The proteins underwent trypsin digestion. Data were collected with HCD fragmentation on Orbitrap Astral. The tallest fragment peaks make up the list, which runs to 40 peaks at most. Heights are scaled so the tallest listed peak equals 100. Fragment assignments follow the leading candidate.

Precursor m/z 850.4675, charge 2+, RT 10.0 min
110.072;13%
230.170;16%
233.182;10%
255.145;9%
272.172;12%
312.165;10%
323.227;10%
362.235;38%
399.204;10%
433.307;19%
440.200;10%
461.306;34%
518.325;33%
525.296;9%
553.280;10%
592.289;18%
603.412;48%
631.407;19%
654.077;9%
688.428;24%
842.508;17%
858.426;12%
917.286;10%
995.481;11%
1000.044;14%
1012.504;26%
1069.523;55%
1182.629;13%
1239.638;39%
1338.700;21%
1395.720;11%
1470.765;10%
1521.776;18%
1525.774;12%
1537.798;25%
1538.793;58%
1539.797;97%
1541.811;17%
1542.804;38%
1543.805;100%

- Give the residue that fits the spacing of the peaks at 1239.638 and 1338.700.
  The residue mass of valine (V) is 99.068, which matches the gap of 99.062.

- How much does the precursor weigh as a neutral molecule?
  Neutral mass = 2 × (m/z − 1.00728) = 1698.920 Da.

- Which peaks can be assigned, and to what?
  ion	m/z
y2 +PR	272.172
y8	858.426
y10 +PG	1012.504
y11 +G	1069.523
y12 +L	1182.629
y13 +G	1239.638
y14 +V	1338.700
b1 +[+304.2071]-G	362.235
b2 +V	461.306
b3 +G	518.325
b4 +L	631.407
b5 +G	688.428
b7 +PG	842.508
y2-NH3	255.145
y3-NH3	312.165
y10-NH3	995.481
a2	433.307
a4	603.412
internal PMGL	399.204
internal PGPMGL	553.280

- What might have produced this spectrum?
  1. [+304.2071]-GVGLGPGPMGLMGPR, probability 0.99

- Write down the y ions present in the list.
  y2, y8, y10, y11, y12, y13 and y14.

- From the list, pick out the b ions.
  b1, b2, b3, b4, b5 and b7.